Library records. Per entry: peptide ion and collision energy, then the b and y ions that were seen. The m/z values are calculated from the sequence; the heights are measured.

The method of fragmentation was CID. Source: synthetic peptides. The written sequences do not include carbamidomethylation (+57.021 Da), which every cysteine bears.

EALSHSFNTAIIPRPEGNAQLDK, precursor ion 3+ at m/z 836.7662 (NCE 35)
262.1397 / 2.0% [y2];
314.1711 / 2.0% [b3];
375.2238 / 4.0% [y3];
486.2433 / 3.0% [y9(2+)];
494.2302 / 2.0% [b9(2+)];
503.2824 / 3.0% [y4];
529.7487 / 2.0% [b10(2+)];
538.2620 / 5.0% [b5];
564.2938 / 1.0% [y10(2+)];
574.3195 / 3.0% [y5];
586.2908 / 1.0% [b11(2+)];
612.8202 / 22.0% [y11(2+)];
625.2940 / 5.0% [b6];
642.8328 / 1.0% [b12(2+)];
669.3622 / 19.0% [y12(2+)];
688.3624 / 2.0% [y6];
691.3591 / 2.0% [b13(2+)];
725.9042 / 4.0% [y13(2+)];
745.3839 / 8.0% [y7];
761.4229 / 10.0% [y14(2+)];
769.4097 / 2.0% [b14(2+)];
772.3624 / 5.0% [b7];
811.9467 / 8.0% [y15(2+)];
817.9361 / 2.0% [b15(2+)];
868.9681 / 20.0% [y16(2+)];
874.4265 / 5.0% [y8];
882.4574 / 2.0% [b16(2+)];
886.4053 / 2.0% [b8];
910.9681 / 2.0% [b17(2+)];
942.5023 / 47.0% [y17(2+)];
967.9896 / 4.0% [b18(2+)];
971.4792 / 7.0% [y9];
986.0184 / 100.0% [y18(2+)];
987.4531 / 34.0% [b9];
1003.5081 / 8.0% [b19(2+)];
1054.5479 / 41.0% [y19(2+)];
1058.4901 / 15.0% [b10];
1067.5375 / 13.0% [b20(2+)];
1098.0638 / 22.0% [y20(2+)];
1124.0795 / 5.0% [b21(2+)];
1154.6058 / 9.0% [y21(2+)];
1171.5742 / 6.0% [b11];
1181.5929 / 20.0% [b22(2+)];
1190.1244 / 1.0% [y22(2+)];
1224.6332 / 8.0% [y11];
1284.6583 / 5.0% [b12];
1337.7172 / 3.0% [y12]

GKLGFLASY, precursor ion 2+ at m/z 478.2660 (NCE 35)
182.0812 / 59.0% [y1];
186.1237 / 25.0% [b2];
269.1132 / 86.0% [y2];
299.2078 / 9.0% [b3];
340.1503 / 30.0% [y3];
344.2130 / 2.0% [b7(2+)];
356.2292 / 21.0% [b4];
387.7291 / 5.0% [b8(2+)];
449.7553 / 2.0% [y8(2+)];
453.2344 / 49.0% [y4];
503.2976 / 64.0% [b5];
600.3028 / 21.0% [y5];
616.3817 / 56.0% [b6];
657.3243 / 13.0% [y6];
687.4188 / 100.0% [b7];
770.4083 / 51.0% [y7];
774.4509 / 74.0% [b8]

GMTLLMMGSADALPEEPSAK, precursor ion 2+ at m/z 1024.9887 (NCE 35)
402.2347 / 9.0% [y4];
403.2010 / 2.0% [b4];
531.2773 / 4.0% [y5];
647.3255 / 2.0% [b6];
757.3727 / 100.0% [y7];
778.3660 / 3.0% [b7];
835.3875 / 2.0% [b8];
870.4567 / 15.0% [y8];
922.4195 / 3.0% [b9];
941.4938 / 6.0% [y9];
993.4566 / 4.0% [b10];
1056.5208 / 12.0% [y10];
1108.4835 / 4.0% [b11];
1127.5579 / 6.0% [y11];
1179.5206 / 9.0% [b12];
1214.5900 / 5.0% [y12];
1271.6113 / 11.0% [y13];
1292.6047 / 44.0% [b13];
1402.6519 / 5.0% [y14];
1518.7001 / 2.0% [b15];
1533.6924 / 3.0% [y15];
1647.7427 / 9.0% [b16]

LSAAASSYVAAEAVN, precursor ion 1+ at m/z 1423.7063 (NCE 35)
574.2831 / 1.0% [y6];
673.3515 / 1.0% [y7];
751.3621 / 3.0% [b8];
836.4149 / 2.0% [y8];
850.4305 / 10.0% [b9];
921.4677 / 21.0% [b10];
992.5048 / 16.0% [b11];
1010.4789 / 1.0% [y10];
1081.5160 / 3.0% [y11];
1121.5474 / 46.0% [b12];
1192.5845 / 60.0% [b13];
1291.6528 / 100.0% [b14];
1310.6223 / 1.0% [y14]

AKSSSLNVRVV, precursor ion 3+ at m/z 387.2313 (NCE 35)
118.0863 / 3.0% [y1];
200.1394 / 7.0% [b2];
217.1547 / 6.0% [y2];
231.1214 / 3.0% [b5(2+)];
236.6657 / 7.0% [y4(2+)];
287.6634 / 72.0% [b6(2+)];
293.6872 / 85.0% [y5(2+)];
344.6848 / 39.0% [b7(2+)];
350.2292 / 12.0% [y6(2+)];
373.2558 / 47.0% [y3];
374.2034 / 13.0% [b4];
393.7452 / 8.0% [y7(2+)];
461.2354 / 24.0% [b5];
472.3242 / 67.0% [y4];
480.7773 / 10.0% [y9(2+)];
521.8038 / 23.0% [b10(2+)];
544.8248 / 2.0% [y10(2+)];
574.3195 / 42.0% [b6];
586.3671 / 100.0% [y5];
688.3624 / 8.0% [b7]

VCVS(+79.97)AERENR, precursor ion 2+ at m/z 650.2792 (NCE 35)
260.1064 / 31.0% [b2];
289.1619 / 100.0% [y2];
352.1777 / 3.0% [y5(2+)];
359.1747 / 11.0% [b3];
387.6963 / 80.0% [y6(2+)];
418.2045 / 28.0% [y3];
471.1955 / 39.0% [y7(2+)];
506.2019 / 16.0% [b8(2+)];
520.7297 / 43.0% [y8(2+)];
526.1731 / 61.0% [b4];
563.2234 / 48.0% [b9(2+)];
574.3056 / 66.0% [y4];
597.2102 / 36.0% [b5];
703.3482 / 50.0% [y5];
726.2528 / 7.0% [b6];
774.3853 / 71.0% [y6];
882.3539 / 62.0% [b7];
941.3837 / 46.0% [y7];
1011.3965 / 54.0% [b8];
1040.4520 / 31.0% [y8];
1125.4395 / 23.0% [b9]

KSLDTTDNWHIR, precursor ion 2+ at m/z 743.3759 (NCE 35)
288.2030 / 3.0% [y2];
329.2183 / 2.0% [b3];
381.1874 / 2.0% [b7(2+)];
425.2619 / 5.0% [y3];
438.2089 / 1.0% [b8(2+)];
444.2453 / 11.0% [b4];
471.2330 / 2.0% [y7(2+)];
521.7569 / 2.0% [y8(2+)];
531.2485 / 2.0% [b9(2+)];
545.2930 / 2.0% [b5];
579.2703 / 4.0% [y9(2+)];
599.7780 / 2.0% [b10(2+)];
611.3412 / 11.0% [y4];
635.8124 / 6.0% [y10(2+)];
646.3406 / 2.0% [b6];
656.3200 / 3.0% [b11(2+)];
679.3284 / 21.0% [y11(2+)];
725.3842 / 100.0% [y5];
761.3676 / 13.0% [b7];
840.4111 / 10.0% [y6];
875.4105 / 1.0% [b8];
941.4588 / 15.0% [y7];
1042.5065 / 26.0% [y8];
1061.4899 / 3.0% [b9];
1157.5334 / 11.0% [y9];
1198.5487 / 3.0% [b10];
1270.6174 / 7.0% [y10];
1311.6328 / 8.0% [b11];
1357.6495 / 12.0% [y11]

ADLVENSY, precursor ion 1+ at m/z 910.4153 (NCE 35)
269.1132 / 2.0% [y2];
300.1554 / 5.0% [b3];
383.1561 / 4.0% [y3];
399.2238 / 12.0% [b4];
512.1987 / 20.0% [y4];
528.2664 / 29.0% [b5];
611.2672 / 9.0% [y5];
642.3093 / 64.0% [b6];
724.3512 / 7.0% [y6];
729.3414 / 100.0% [b7]

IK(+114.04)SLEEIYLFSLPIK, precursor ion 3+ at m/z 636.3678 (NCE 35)
260.1969 / 2.0% [y2];
279.1865 / 1.0% [y5(2+)];
343.1976 / 1.0% [b5(2+)];
352.7207 / 1.0% [y6(2+)];
356.2292 / 4.0% [b2];
357.2496 / 55.0% [y3];
407.7189 / 3.0% [b6(2+)];
409.2627 / 6.0% [y7(2+)];
443.2613 / 2.0% [b3];
464.2609 / 12.0% [b7(2+)];
470.3337 / 41.0% [y4];
490.7944 / 19.0% [y8(2+)];
545.7926 / 40.0% [b8(2+)];
556.3453 / 3.0% [b4];
557.3657 / 40.0% [y5];
602.3346 / 80.0% [b9(2+)];
611.8577 / 3.0% [y10(2+)];
675.8688 / 25.0% [b10(2+)];
685.3879 / 10.0% [b5];
704.4341 / 100.0% [y6];
719.3848 / 44.0% [b11(2+)];
732.9211 / 1.0% [y12(2+)];
775.9269 / 36.0% [b12(2+)];
814.4305 / 15.0% [b6];
817.5182 / 30.0% [y7];
824.4532 / 5.0% [b13(2+)];
880.9953 / 19.0% [b14(2+)];
897.5060 / 3.0% [y14(2+)];
927.5146 / 26.0% [b7];
980.5815 / 11.0% [y8];
1090.5779 / 15.0% [b8];
1203.6620 / 1.0% [b9]

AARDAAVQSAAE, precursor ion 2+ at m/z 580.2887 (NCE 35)
219.0975 / 23.0% [y2];
290.1347 / 3.0% [y3];
299.1826 / 3.0% [b3];
377.1667 / 20.0% [y4];
392.2090 / 3.0% [b8(2+)];
414.2096 / 4.0% [b4];
435.7250 / 9.0% [b9(2+)];
471.2436 / 55.0% [b10(2+)];
485.2467 / 7.0% [b5];
505.2253 / 42.0% [y5];
506.7621 / 100.0% [b11(2+)];
509.2516 / 2.0% [y10(2+)];
544.7702 / 1.0% [y11(2+)];
556.2838 / 15.0% [b6];
604.2937 / 9.0% [y6];
655.3522 / 63.0% [b7];
675.3308 / 3.0% [y7];
783.4108 / 47.0% [b8];
861.3948 / 2.0% [y9];
870.4428 / 13.0% [b9];
941.4799 / 61.0% [b10];
1012.5170 / 15.0% [b11]

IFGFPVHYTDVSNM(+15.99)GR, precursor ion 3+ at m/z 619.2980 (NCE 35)
261.1598 / 11.0% [b2];
318.1812 / 3.0% [b3];
465.2496 / 5.0% [b4];
493.2188 / 2.0% [y4];
531.7740 / 1.0% [b9(2+)];
562.3024 / 3.0% [b5];
580.2508 / 7.0% [y5];
589.2875 / 4.0% [b10(2+)];
598.2617 / 4.0% [y10(2+)];
638.8217 / 2.0% [b11(2+)];
679.3192 / 4.0% [y6];
696.3223 / 45.0% [y12(2+)];
739.3591 / 2.0% [b13(2+)];
769.8564 / 7.0% [y13(2+)];
794.3461 / 2.0% [y7];
798.4297 / 100.0% [b7];
812.8768 / 1.0% [b14(2+)];
871.9014 / 27.0% [y15(2+)];
895.3938 / 1.0% [y8]

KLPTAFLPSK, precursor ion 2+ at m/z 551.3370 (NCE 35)
242.1863 / 13.0% [b2];
331.1976 / 7.0% [y3];
430.7475 / 29.0% [y8(2+)];
444.2816 / 3.0% [y4];
478.2842 / 1.0% [b9(2+)];
487.2895 / 11.0% [y9(2+)];
511.3239 / 1.0% [b5];
591.3501 / 3.0% [y5];
658.3923 / 2.0% [b6];
662.3872 / 4.0% [y6];
763.4349 / 3.0% [y7];
771.4763 / 8.0% [b7];
860.4876 / 100.0% [y8];
955.5612 / 2.0% [b9];
973.5717 / 20.0% [y9]

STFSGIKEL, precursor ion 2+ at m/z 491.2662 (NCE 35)
189.0870 / 33.3% [b2];
261.1445 / 15.8% [y2];
336.1554 / 7.0% [b3];
361.1976 / 3.5% [b7(2+)];
389.2395 / 70.2% [y3];
397.2263 / 70.2% [y7(2+)];
423.1874 / 28.1% [b4];
425.7189 / 29.8% [b8(2+)];
447.7502 / 7.0% [y8(2+)];
480.2089 / 21.1% [b5];
502.3235 / 15.8% [y4];
559.3450 / 52.6% [y5];
593.2930 / 47.4% [b6];
646.3770 / 71.9% [y6];
721.3879 / 21.1% [b7];
793.4454 / 100.0% [y7];
850.4305 / 73.7% [b8]

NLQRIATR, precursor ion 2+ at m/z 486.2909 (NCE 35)
175.1190 / 66.7% [y1];
228.1343 / 16.7% [b2];
276.1666 / 16.7% [y2];
308.6981 / 4.2% [y5(2+)];
313.1927 / 4.2% [b5(2+)];
347.2037 / 45.8% [y3];
348.7112 / 8.3% [b6(2+)];
356.1928 / 20.8% [b3];
372.7274 / 16.7% [y6(2+)];
429.2694 / 20.8% [y7(2+)];
460.2878 / 100.0% [y4];
512.2939 / 29.2% [b4];
625.3780 / 16.7% [b5];
696.4152 / 37.5% [b6];
797.4628 / 58.3% [b7]